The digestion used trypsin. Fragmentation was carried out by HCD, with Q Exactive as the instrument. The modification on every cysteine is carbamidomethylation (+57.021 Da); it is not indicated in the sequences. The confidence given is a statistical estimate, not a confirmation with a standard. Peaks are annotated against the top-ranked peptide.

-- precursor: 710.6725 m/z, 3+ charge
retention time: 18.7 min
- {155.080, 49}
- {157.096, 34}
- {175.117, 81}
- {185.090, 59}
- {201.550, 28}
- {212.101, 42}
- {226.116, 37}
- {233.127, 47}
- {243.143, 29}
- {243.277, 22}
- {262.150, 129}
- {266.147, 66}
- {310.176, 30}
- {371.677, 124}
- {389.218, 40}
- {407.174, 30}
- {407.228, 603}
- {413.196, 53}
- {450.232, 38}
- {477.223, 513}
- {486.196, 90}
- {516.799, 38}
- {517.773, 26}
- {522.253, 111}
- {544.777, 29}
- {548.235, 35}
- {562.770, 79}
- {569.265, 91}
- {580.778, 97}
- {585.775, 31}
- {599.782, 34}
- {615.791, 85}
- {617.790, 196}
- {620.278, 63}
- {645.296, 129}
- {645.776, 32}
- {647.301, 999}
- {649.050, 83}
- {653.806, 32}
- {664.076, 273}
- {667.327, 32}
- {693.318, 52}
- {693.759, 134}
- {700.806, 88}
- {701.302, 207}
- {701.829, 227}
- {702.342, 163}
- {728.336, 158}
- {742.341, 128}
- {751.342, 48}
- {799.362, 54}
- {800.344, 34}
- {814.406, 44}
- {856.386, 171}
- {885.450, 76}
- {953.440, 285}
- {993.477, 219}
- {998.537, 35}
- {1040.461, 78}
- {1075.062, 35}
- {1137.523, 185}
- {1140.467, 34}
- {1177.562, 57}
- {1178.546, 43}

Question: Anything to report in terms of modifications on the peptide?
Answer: None to report.

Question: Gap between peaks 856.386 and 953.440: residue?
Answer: The gap comes to 97.054. The residue that fits is proline (P), residue mass 97.053.

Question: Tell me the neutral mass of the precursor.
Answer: First m/z − 1.00728, then × 3: 2128.996 Da.

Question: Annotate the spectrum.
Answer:
175.117 → y1
212.101 → internal PGG
226.116 → b2-NH3
243.143 → b2
266.147 → internal PPA
371.677 → y7++
413.196 → b8++
450.232 → internal PPAPS
477.223 → y10++
486.196 → internal PMGAE
548.235 → y5
569.265 → y12++
580.778 → b12-NH3++
645.296 → y6
693.318 → y15-NH3++
701.829 → y15++
728.336 → b7
742.341 → y7
799.362 → y8
856.386 → y9
953.440 → y10
993.477 → b10
1040.461 → y11
1137.523 → y12
1177.562 → b12

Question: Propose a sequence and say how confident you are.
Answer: NKPMGAEPPAPSPGGPPSGNDR, probability 0.99